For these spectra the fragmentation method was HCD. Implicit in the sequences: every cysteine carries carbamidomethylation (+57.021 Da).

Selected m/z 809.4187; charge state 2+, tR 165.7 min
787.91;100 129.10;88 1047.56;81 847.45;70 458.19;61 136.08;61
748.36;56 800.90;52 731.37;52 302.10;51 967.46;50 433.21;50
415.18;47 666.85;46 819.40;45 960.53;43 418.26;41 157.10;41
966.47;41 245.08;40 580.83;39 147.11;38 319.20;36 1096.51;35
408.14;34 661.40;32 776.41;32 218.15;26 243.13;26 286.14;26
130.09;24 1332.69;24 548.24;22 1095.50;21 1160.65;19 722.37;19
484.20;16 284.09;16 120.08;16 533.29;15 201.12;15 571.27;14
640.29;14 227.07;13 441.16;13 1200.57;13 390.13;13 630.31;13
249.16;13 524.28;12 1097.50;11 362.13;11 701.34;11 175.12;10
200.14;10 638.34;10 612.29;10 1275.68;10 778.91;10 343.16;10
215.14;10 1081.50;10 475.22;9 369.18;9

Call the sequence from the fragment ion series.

Precursor at m/z 809.4187 and 2+, hence neutral mass 1616.823 Da.

From a start of water plus a proton (19.018), the y ions read from the C-terminal end:
y1 147.11: +128.09 = K
y2 218.15: +71.04 = A
y3 319.20: +101.05 = T
y4 418.26: +99.06 = V
y5 533.29: +115.03 = D
y7 776.41: +243.12 = a gap (could be D + K, or G + W, or R + S, in either order)
y8 847.45: +71.04 = A
y9 960.53: +113.08 = L/I
y10 1047.56: +87.03 = S
y11 1160.65: +113.09 = L/I
y12 1275.68: +115.03 = D
y13 1332.69: +57.01 = G
From the last y ion to the whole peptide (MH+): 285.14 = a gap (could be E + R, or V + W, in either order)

b series from the N-terminal end, starting value H+ (1.007):
b(n) 157.10: +156.09 = a gap (could be R, or G + V, in either order)
b(n) 286.14: +129.04 = E
b(n) 343.16: +57.02 = G
b(n) 458.19: +115.03 = D
b(n) 571.27: +113.08 = L/I
b(n) 1200.57: +629.30 = an unassigned stretch

Sequence with mass gaps: <gap 156.09>EGDLSLA<gap 243.12>DVTAK. L is written for L/I.

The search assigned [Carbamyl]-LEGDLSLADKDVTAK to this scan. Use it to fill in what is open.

[Carbamyl]-L accounts for the 156.09 gap (calc. 156.090).
DK accounts for the 243.12 gap (calc. 243.122).
Total: 1616.826 Da calculated, 1616.823 Da from the precursor.

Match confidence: 99%
Assigned peaks: [(147.11, "y(1) +K"), (218.15, "y(2) +A"), (319.20, "y(3) +T"), (418.26, "y(4) +V"), (533.29, "y(5) +D"), (776.41, "y(7) +DK"), (847.45, "y(8) +A"), (960.53, "y(9) +L"), (1047.56, "y(10) +S"), (524.28, "y(10) 2+"), (1160.65, "y(11) +L"), (580.83, "y(11) 2+"), (1275.68, "y(12) +D"), (638.34, "y(12) 2+"), (1332.69, "y(13) +G"), (666.85, "y(13) 2+"), (731.37, "y(14) 2+ +E"), (157.10, "b(1) +[Carbamyl]-L"), (286.14, "b(2) +E"), (343.16, "b(3) +G"), (458.19, "b(4) +D"), (571.27, "b(5) +L"), (1200.57, "b(11)"), (130.09, "y(1)-NH3"), (200.14, "y(2)-H2O"), (201.12, "y(2)-NH3"), (722.37, "y(14)-H2O 2+"), (640.29, "b(6)-H2O"), (129.10, "a(1)"), (800.90, "precursor-NH3 2+"), (284.09, "EGD-H2O internal"), (302.10, "EGD internal"), (415.18, "EGDL internal")]